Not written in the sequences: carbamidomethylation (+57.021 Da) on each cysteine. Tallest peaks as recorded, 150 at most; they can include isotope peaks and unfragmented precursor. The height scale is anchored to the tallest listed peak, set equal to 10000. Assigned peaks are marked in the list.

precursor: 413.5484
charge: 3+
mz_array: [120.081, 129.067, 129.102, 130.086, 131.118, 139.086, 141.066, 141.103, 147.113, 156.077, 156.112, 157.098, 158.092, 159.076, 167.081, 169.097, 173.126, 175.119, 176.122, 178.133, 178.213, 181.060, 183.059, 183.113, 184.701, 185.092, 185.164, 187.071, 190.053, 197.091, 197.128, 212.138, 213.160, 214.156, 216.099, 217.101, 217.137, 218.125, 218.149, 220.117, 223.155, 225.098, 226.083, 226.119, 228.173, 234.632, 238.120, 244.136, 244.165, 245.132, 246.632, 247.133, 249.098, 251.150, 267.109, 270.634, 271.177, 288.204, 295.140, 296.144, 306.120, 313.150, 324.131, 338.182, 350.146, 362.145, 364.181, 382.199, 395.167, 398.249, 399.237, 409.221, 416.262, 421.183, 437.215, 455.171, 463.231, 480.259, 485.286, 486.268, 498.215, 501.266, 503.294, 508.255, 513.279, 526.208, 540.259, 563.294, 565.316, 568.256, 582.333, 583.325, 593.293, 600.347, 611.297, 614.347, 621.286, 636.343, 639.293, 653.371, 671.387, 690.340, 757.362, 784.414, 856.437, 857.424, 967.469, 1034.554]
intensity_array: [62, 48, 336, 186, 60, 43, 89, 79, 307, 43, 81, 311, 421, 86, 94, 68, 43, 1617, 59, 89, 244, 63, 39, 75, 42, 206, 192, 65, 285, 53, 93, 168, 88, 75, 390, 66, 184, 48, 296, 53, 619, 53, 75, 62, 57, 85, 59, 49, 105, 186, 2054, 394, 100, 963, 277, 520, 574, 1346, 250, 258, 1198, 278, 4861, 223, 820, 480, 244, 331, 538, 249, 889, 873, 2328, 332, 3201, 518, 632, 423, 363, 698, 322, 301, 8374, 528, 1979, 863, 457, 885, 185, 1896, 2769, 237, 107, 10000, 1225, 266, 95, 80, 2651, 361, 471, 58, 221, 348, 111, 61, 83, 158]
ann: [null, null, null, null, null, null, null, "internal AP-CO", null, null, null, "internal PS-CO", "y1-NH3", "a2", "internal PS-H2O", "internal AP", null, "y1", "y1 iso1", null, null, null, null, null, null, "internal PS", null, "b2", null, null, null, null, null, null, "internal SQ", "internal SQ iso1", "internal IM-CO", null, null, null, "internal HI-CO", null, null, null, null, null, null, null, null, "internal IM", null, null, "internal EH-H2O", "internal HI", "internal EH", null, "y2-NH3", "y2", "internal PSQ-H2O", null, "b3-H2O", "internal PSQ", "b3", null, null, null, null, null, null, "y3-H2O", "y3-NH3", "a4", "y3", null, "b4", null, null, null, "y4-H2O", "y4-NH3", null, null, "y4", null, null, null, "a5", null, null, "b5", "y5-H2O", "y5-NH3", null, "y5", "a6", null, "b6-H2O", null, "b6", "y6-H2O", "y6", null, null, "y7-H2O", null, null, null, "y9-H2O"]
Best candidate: GEHIMAPSQLR [confident, 99%]
Modifications: none
Chemical formula: C52H87N17O16S
Matched intensity: 75%
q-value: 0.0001

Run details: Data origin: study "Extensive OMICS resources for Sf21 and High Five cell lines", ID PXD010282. The study covers Spodoptera frugiperda and Trichoplusia ni. Experimental condition: strain: High Five; material: cells; extract: tryptic peptides, high pH reversed-phase prefractionated; method: MaxQuant Andromeda peak list, HCD FTMS. Protease: trypsin. Fragment peaks have been charge-reduced to 1+ wherever their charge could be determined.